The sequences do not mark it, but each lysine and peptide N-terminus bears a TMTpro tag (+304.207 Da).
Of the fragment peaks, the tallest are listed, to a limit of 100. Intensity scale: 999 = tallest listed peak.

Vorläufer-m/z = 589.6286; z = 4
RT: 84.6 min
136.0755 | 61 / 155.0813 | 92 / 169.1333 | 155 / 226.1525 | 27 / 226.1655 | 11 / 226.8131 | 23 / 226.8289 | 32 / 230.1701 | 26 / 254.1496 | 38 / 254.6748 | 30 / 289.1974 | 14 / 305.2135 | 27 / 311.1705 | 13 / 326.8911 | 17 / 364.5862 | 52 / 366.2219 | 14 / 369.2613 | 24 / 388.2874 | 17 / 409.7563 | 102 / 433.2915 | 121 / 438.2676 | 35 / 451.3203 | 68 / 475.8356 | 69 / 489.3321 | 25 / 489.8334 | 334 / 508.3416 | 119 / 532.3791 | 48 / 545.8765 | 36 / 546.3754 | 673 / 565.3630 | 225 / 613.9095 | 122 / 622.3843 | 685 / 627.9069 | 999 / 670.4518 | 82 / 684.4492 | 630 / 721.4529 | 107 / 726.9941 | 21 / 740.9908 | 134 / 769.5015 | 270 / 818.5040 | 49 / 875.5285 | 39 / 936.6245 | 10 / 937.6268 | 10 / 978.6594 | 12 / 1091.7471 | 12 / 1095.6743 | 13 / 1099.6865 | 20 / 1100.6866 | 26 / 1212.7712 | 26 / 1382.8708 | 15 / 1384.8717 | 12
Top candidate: KQILYLLGPVGGGK
Reliability: confident, 99%
Modified residues: only the fixed ones
Elemental formula: C92[13C]21H190N20[15N]6O26
Explained intensity: 84%
Backbone bonds with an ion: 13 of 13
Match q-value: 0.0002
Neutral mass: 2354.485 Da
Peak labels: 627.9069 is b5^2, 622.3843 is y4, 546.3754 is b4^2, 684.4492 is b6^2, 489.8334 is b3^2, 769.5015 is b8^2, 565.3630 is y3, 740.9908 is b7^2, 433.2915 is b2^2, 508.3416 is y2, 721.4529 is y5, 409.7563 is y6^2, 155.0813 is int(GP), 451.3203 is y1, 136.0755 is Y immonium, 818.5040 is y6, 875.5285 is y7, 254.1496 is int(GPV), 438.2676 is y7^2, 254.6748 is y2^2, 305.2135 is tag ion, 369.2613 is b1^2, 311.1705 is int(GPVG), 1091.7471 is b4, 978.6594 is b3, 226.1655 is y1^2

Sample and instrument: Digested with trypsin. The instrument in this experiment was Orbitrap Fusion Lumos.